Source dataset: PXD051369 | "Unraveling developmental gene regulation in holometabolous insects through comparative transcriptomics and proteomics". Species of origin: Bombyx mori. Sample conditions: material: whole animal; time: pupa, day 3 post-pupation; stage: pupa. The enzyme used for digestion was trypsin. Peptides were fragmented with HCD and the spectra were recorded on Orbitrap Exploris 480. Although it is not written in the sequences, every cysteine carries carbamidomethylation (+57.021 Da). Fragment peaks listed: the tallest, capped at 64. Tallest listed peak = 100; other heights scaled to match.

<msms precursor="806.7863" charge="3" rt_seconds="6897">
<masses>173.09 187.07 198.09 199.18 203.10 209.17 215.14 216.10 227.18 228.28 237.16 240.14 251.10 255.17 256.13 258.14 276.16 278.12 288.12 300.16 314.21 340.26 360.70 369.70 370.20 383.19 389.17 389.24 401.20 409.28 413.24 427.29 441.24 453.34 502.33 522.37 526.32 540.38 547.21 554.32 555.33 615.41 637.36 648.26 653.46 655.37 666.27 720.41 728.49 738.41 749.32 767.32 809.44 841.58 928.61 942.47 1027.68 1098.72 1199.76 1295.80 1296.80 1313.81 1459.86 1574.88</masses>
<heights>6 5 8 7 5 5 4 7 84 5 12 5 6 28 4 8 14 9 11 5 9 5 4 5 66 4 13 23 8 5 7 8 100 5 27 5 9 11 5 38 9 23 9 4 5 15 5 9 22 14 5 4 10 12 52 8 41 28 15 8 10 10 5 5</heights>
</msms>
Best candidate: [+42.0106]-LVDAITTADYNTAVSLILLLEK
Probability correct: 0.90
Theoretical neutral mass: 2417.3305 Da; Matched intensity: 87%; Bond coverage: 17 of 21; Neutral mass: 2417.337 Da
Fragment assignments: 173.09 (int TA) | 187.07 (int DA) | 198.09 (int NT-18) | 203.10 (int TT) | 215.14 (int IT) | 216.10 (int NT) | 227.18 (a2) | 237.16 (b2-18) | 255.17 (b2) | 258.14 (y2-18) | 276.16 (y2) | 278.12 (int YN) | 288.12 (int TAD) | 300.16 (int DAI) | 314.21 (int SLI) | 340.26 (int LIL) | 370.20 (b3) | 389.17 (int TTAD) | 389.24 (y3) | 401.20 (int DAIT) | 413.24 (a4) | 427.29 (int SLIL) | 441.24 (b4) | 453.34 (int LILL) | 502.33 (y4) | 554.32 (b5) | 615.41 (y5) | 637.36 (b6-18) | 655.37 (b6) | 728.49 (y6) | 738.41 (b7-18) | 809.44 (b8-18) | 841.58 (y7) | 928.61 (y8) | 942.47 (b9) | 1027.68 (y9) | 1098.72 (y10) | 1199.76 (y11) | 1295.80 (y12-18) | 1296.80 (y12-18 13C) | 1313.81 (y12) | 1459.86 (y13-17) | 1574.88 (y14-17)